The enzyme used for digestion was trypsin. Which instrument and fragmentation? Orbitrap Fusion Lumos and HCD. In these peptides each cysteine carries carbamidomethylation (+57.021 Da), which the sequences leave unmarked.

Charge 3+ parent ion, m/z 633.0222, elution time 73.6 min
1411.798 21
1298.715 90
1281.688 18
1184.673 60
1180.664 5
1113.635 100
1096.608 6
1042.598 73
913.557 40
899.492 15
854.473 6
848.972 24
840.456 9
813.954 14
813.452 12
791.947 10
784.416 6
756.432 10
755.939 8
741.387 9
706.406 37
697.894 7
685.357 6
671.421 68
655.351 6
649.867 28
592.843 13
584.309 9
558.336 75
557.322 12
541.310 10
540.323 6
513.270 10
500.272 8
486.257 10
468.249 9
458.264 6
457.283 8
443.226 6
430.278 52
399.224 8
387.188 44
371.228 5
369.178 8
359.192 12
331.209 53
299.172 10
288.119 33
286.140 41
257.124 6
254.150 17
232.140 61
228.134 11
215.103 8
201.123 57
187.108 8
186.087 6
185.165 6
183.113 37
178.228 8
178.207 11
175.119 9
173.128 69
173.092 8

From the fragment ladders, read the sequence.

The precursor ion (m/z 633.0222, charge 3+) has a neutral mass of 1896.045 Da.

In the y series, reading runs from the C-terminus and begins at water plus a proton (19.018):
y1 175.119: +156.101 = R
y2 232.140: +57.021 = G
y3 331.209: +99.069 = V
y4 430.278: +99.069 = V
y5 558.336: +128.058 = Q
y6 671.421: +113.085 = L/I
y? 913.557: +242.136 = perhaps E + L/I, or K + N (order unknown)
y? 1042.598: +129.041 = E
y? 1113.635: +71.037 = A
y? 1184.673: +71.038 = A
y? 1298.715: +114.042 = N
y? 1411.798: +113.083 = L/I
What is left from the last y ion to MH+: 485.25 = a gap of unknown composition

Start at 1.007 (a proton) and follow the b series from the N-terminus:
b2 201.123: +200.116 = perhaps L/I + S, or T + V (order unknown)
b? 387.188: +186.065 = perhaps W, or A + D, or E + G (order unknown)
b? 486.257: +99.069 = V
b? 784.416: +298.159 = a gap of unknown composition

These steps get as far as [200.116 Da][186.065 Da]VLNAAE[242.136 Da]LQVVGR, leaving the gaps open. I and L are not distinguished.

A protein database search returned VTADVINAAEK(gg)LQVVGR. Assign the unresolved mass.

200.116: VT, 200.116 by calculation
186.065: AD, 186.064 by calculation
242.136: K(gg), 242.138 by calculation
Peptide mass: 1896.043 Da (calculated).

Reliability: very high
What each peak is: [(1113.64, "y9"), (1298.72, "y11"), (558.34, "y5"), (1042.60, "y8"), (173.13, "a2"), (671.42, "y6"), (232.14, "y2"), (1184.67, "y10"), (201.12, "b2"), (331.21, "y3"), (430.28, "y4"), (387.19, "b4"), (286.14, "int(ADV)"), (913.56, "y7"), (706.41, "y12(2+)"), (183.11, "b2-H2O"), (288.12, "int(TAD)"), (649.87, "y11(2+)"), (848.97, "y15(2+)"), (1411.80, "y12"), (1281.69, "y11-NH3"), (254.15, "b3-H2O"), (899.49, "y16(2+)"), (813.95, "y14(2+) isotope"), (592.84, "y10(2+)"), (359.19, "a4"), (813.45, "y14(2+)"), (557.32, "y9(2+)"), (228.13, "int(IN)"), (541.31, "y5-NH3"), (299.17, "int(INA)"), (486.26, "b5"), (468.25, "b5-H2O"), (840.46, "y15-NH3(2+)"), (175.12, "y1"), (457.28, "y7(2+)"), (215.10, "int(DV)"), (187.11, "int(DV-CO)"), (369.18, "b4-H2O"), (755.94, "y13(2+)"), (399.22, "int(ADVI)"), (173.09, "int(TA)"), (697.89, "y12-NH3(2+)"), (186.09, "int(NA)"), (257.12, "int(NAA)"), (443.23, "int(AEK(gg))"), (1096.61, "y9-NH3"), (784.42, "b8"), (458.26, "a5")]